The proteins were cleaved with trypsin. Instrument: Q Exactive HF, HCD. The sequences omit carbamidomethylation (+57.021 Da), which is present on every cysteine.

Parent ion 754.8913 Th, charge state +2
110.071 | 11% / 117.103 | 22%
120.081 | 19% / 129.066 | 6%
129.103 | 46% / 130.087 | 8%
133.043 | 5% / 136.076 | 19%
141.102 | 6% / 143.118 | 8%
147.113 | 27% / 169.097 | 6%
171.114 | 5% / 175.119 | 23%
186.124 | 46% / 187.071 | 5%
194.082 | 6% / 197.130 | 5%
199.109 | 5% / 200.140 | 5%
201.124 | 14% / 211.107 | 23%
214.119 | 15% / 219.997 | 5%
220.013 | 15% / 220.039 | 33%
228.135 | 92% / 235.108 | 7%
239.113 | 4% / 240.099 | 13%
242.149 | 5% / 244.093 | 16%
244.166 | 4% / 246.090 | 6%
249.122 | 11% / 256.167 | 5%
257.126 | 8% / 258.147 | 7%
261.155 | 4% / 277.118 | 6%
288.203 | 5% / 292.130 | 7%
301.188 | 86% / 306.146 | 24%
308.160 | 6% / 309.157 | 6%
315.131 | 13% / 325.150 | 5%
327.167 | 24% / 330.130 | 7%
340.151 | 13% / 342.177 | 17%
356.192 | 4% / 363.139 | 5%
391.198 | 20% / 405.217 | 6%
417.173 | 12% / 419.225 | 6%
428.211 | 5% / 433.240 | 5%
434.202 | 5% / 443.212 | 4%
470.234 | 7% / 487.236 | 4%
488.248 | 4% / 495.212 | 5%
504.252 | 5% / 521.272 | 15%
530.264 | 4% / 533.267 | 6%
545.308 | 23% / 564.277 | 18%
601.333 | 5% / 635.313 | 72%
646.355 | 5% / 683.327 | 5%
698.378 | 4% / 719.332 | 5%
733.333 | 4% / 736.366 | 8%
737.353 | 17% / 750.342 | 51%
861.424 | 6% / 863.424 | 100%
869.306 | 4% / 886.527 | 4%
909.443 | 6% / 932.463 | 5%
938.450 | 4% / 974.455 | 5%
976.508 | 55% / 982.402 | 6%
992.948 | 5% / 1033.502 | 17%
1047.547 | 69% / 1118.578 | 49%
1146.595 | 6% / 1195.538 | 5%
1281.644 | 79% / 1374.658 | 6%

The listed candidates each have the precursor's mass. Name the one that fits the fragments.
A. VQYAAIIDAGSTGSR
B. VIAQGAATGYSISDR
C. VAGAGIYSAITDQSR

Choose A, VQYAAIIDAGSTGSR. The matched b and y ions number 13 for A, 1 for B and 5 for C.

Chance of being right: 0.99
Annotated peaks: y1 = 175.119, y6 = 564.277, y7 = 635.313, y8 = 750.342, y9 = 863.424, y10 = 976.508, y11 = 1047.547, y12 = 1118.578, y13 = 1281.644, b2 = 228.135, b3 = 391.198, b5 = 533.267, b6 = 646.355, y7-H2O²⁺ = 309.157, b2-NH3 = 211.107, a2 = 200.140, internal-AG = 129.066, internal-DA = 187.071, internal-YA = 235.108, internal-DAG = 244.093, internal-AAI = 256.167, internal-QY = 292.130, internal-YAA = 306.146, internal-QYAA = 434.202, Imm-Y = 136.076